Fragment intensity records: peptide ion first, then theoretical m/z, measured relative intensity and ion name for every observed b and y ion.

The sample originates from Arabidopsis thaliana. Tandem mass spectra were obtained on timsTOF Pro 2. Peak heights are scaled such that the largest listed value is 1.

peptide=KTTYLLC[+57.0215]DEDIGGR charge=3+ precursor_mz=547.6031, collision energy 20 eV
mz 402.246 intensity 0.71 y4
mz 461.190 intensity 0.95 y8^2+
mz 517.273 intensity 1.00 y5
mz 607.345 intensity 0.91 b5
mz 676.824 intensity 0.53 b11^2+
mz 720.429 intensity 0.61 b6
mz 761.342 intensity 0.15 y7
mz 880.460 intensity 0.15 b7
mz 921.373 intensity 0.57 y8
mz 1124.529 intensity 0.61 b9
mz 1239.556 intensity 0.53 b10

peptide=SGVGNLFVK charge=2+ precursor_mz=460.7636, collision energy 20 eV
mz 244.129 intensity 0.81 b3
mz 246.181 intensity 0.64 y2
mz 415.194 intensity 0.49 b5
mz 506.334 intensity 0.69 y4
mz 620.377 intensity 0.77 y5
mz 677.398 intensity 1.00 y6
mz 776.466 intensity 0.65 y7
mz 833.488 intensity 0.42 y8

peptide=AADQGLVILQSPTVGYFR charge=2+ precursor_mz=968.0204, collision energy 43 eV
mz 443.188 intensity 0.59 b5
mz 542.272 intensity 0.24 y4
mz 556.273 intensity 0.65 b6
mz 641.341 intensity 0.50 y5
mz 655.341 intensity 1.00 b7
mz 768.425 intensity 0.84 b8
mz 839.441 intensity 0.92 y7
mz 926.473 intensity 0.73 y8
mz 1009.568 intensity 0.69 b10
mz 1054.532 intensity 0.49 y9
mz 1096.600 intensity 0.14 b11
mz 1167.616 intensity 0.34 y10
mz 1280.700 intensity 0.56 y11
mz 1379.768 intensity 0.33 y12
mz 1393.769 intensity 0.06 b14
mz 1549.874 intensity 0.32 y14

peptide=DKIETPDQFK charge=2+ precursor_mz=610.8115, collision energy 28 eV
mz 244.129 intensity 1.00 b2
mz 486.256 intensity 0.79 b4
mz 587.304 intensity 0.61 b5
mz 634.320 intensity 1.00 y5
mz 735.367 intensity 0.28 y6
mz 864.410 intensity 0.20 y7
mz 977.494 intensity 0.88 y8

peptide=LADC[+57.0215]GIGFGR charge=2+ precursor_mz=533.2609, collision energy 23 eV
mz 300.155 intensity 0.49 b3
mz 379.209 intensity 0.42 y3
mz 436.230 intensity 0.15 y4
mz 549.314 intensity 1.00 y5
mz 606.336 intensity 0.76 y6
mz 630.292 intensity 0.99 b6
mz 687.313 intensity 0.73 b7
mz 766.366 intensity 0.96 y7
mz 881.393 intensity 0.18 y8
mz 952.431 intensity 0.74 y9

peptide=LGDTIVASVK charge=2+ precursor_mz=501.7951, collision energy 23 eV
mz 404.250 intensity 0.30 y4
mz 503.319 intensity 1.00 y5
mz 616.403 intensity 0.58 y6
mz 717.451 intensity 0.67 y7
mz 832.477 intensity 0.40 y8
mz 889.499 intensity 0.48 y9

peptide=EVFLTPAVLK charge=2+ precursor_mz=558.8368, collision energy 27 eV
mz 376.187 intensity 0.44 b3
mz 430.302 intensity 0.47 y4
mz 527.355 intensity 0.50 y5
mz 628.403 intensity 0.62 y6
mz 741.487 intensity 0.39 y7
mz 888.555 intensity 1.00 y8
mz 987.624 intensity 0.49 y9

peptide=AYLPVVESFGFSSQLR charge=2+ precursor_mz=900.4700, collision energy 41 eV
mz 235.108 intensity 1.00 b2
mz 348.192 intensity 0.65 b3
mz 445.245 intensity 0.97 b4
mz 544.313 intensity 0.63 b5
mz 590.326 intensity 0.98 y5
mz 643.381 intensity 0.33 b6
mz 737.394 intensity 0.49 y6
mz 794.416 intensity 0.37 y7
mz 941.484 intensity 0.65 y8
mz 1028.516 intensity 0.57 y9
mz 1157.559 intensity 0.79 y10
mz 1256.627 intensity 0.40 y11
mz 1452.748 intensity 0.65 y13

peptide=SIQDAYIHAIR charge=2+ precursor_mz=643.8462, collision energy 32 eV
mz 444.209 intensity 0.41 b4
mz 496.299 intensity 0.68 y4
mz 515.246 intensity 0.23 b5
mz 609.383 intensity 0.27 y5
mz 772.446 intensity 0.36 y6
mz 843.484 intensity 0.30 y7
mz 928.452 intensity 0.38 b8
mz 958.510 intensity 1.00 y8
mz 999.489 intensity 0.42 b9
mz 1086.569 intensity 0.57 y9

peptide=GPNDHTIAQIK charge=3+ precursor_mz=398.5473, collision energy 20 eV
mz 337.216 intensity 0.80 y6^2+
mz 405.745 intensity 0.55 y7^2+
mz 459.293 intensity 0.25 y4
mz 463.259 intensity 0.36 y8^2+
mz 520.280 intensity 1.00 y9^2+
mz 521.210 intensity 0.72 b5
mz 572.377 intensity 0.58 y5
mz 622.258 intensity 0.51 b6
mz 673.424 intensity 0.70 y6
mz 810.483 intensity 0.54 y7

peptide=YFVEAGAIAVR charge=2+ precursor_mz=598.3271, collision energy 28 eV
mz 311.139 intensity 0.59 b2
mz 345.224 intensity 0.52 y3
mz 410.207 intensity 0.46 b3
mz 458.309 intensity 0.62 y4
mz 529.346 intensity 0.61 y5
mz 586.367 intensity 0.88 y6
mz 610.287 intensity 0.45 b5
mz 657.404 intensity 0.43 y7
mz 738.346 intensity 0.36 b7
mz 786.447 intensity 0.50 y8
mz 885.515 intensity 1.00 y9
mz 1032.584 intensity 0.35 y10